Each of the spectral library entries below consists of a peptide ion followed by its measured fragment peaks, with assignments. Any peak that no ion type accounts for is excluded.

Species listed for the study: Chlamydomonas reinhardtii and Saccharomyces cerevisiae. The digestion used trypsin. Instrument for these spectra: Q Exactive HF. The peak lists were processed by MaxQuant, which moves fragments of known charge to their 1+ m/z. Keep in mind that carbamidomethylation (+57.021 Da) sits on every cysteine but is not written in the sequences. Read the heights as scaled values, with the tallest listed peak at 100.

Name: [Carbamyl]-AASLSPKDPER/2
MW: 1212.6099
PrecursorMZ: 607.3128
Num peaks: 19
84.081 13 Imm-K-NH3
86.097 46 Imm-L/I
102.055 12 Imm-E
115.050 12 b1
175.119 52 y1
186.088 16 b2
245.125 7 a3
255.109 25 b3-H2O
273.119 22 b3
368.193 11 b4-H2O
371.196 7 y6(2+)
401.214 100 y3
414.714 13 y7(2+)
516.244 8 y4
550.291 8 y10(2+)
741.390 45 y6
813.409 10 b8
828.424 36 y7
1028.532 7 y9
Assignment confidence: 0.85

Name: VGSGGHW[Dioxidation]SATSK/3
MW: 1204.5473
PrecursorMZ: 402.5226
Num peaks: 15
84.081 55 Imm-K-NH3
110.072 23 Imm-H
129.103 100 a2
130.086 42 y1-NH3
147.113 55 y1
157.097 19 b2
234.145 37 y2
453.210 12 y8(2+)
493.258 18 y5
544.741 27 y11-H2O(2+)
711.332 27 y6
848.391 35 y7
962.430 34 y9
1049.462 22 y10
1106.486 44 y11
Assignment confidence: 0.90

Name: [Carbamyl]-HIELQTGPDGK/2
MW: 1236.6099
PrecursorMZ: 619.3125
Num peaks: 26
86.097 39 Imm-L/I
101.072 11 Imm-Q
110.072 61 Imm-H
129.103 43 y1-H2O
130.087 15 y1-NH3
147.113 23 y1
153.077 62 a1
181.072 100 b1
186.124 14 y2-H2O
204.135 67 y2
242.150 11 internal LQ
270.108 11 internal GPD
294.156 30 b2
416.214 36 y4
423.200 21 b3
455.225 10 y5-H2O
473.236 57 y5
536.283 9 b4
556.268 9 y6-H2O
574.284 63 y6
684.330 9 y7-H2O
685.318 31 y7-NH3
702.341 14 y7
815.424 61 y8
944.469 85 y9
1057.555 53 y10
Assignment confidence: 0.90

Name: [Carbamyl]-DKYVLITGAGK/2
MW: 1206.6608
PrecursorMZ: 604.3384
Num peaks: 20
84.081 32 Imm-K-NH3
86.097 98 Imm-L/I
129.102 100 y1-H2O
130.086 17 y1-NH3
136.076 26 Imm-Y
147.113 34 y1
204.134 13 y2
269.126 8 b2-H2O
275.172 7 y3
287.136 8 b2
332.194 16 y4
343.197 7 internal ITGA
432.185 14 b3-H2O
433.241 38 y5
450.196 11 b3
546.327 23 y6
659.409 39 y7
758.477 43 y8
921.546 26 y9
1049.637 6 y10
Assignment confidence: 0.90